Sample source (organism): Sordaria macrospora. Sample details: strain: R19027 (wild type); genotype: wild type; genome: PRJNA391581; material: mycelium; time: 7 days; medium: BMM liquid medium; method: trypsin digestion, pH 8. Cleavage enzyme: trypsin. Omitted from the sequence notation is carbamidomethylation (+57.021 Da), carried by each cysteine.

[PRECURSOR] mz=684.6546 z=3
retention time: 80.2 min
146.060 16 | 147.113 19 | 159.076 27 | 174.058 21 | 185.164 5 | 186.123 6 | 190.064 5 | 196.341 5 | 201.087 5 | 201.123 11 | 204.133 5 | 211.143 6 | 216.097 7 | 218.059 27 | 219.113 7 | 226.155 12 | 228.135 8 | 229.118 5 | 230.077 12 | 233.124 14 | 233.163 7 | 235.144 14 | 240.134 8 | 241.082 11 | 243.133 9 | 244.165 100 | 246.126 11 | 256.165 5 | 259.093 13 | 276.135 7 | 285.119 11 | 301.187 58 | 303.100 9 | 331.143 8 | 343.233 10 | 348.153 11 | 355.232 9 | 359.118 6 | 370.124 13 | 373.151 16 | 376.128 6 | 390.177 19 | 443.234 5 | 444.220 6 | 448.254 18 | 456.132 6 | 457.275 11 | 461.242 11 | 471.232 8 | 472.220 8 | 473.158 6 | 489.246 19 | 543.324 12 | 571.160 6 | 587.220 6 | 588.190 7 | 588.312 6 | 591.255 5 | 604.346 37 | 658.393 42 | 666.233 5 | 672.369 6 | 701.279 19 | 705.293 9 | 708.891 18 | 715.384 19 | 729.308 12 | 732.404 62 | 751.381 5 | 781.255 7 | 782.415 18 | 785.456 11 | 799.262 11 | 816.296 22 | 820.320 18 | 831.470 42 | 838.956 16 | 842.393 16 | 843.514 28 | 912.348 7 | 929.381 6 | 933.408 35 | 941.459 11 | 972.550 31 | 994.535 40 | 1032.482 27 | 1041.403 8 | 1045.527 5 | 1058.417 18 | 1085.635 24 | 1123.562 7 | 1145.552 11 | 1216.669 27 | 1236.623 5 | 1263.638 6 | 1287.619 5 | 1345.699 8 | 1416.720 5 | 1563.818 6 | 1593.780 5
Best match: DNQDDLDLEYVQFNVPK (0.99)
Modified residues: none
Formula: C90H134N22O33
Error: -3.1 ppm
Share of listed intensity explained: 37%
Protein's organism: Sordaria macrospora
Residues whose order the peaks leave open: D1-N2, Q3-D4
Annotation:
* 147.113 = y1
* 244.165 = y2
* 343.233 = y3
* 457.275 = y4
* 604.346 = y5
* 732.404 = y6
* 831.470 = y7
* 994.535 = y8
* 1123.562 = y9
* 230.077 = b2
* 473.158 = b4
* 588.190 = b5
* 701.279 = b6
* 816.296 = b7
* 929.381 = b8
* 1058.417 = b9
* 226.155 = y2-18
* 715.384 = y6-17
* 456.132 = b4-17
* 571.160 = b5-17
* 799.262 = b7-17
* 912.348 = b8-17
* 1041.403 = b9-17
* 359.118 = int. QDD
* 390.177 = int. QFN
* 489.246 = int. VQFN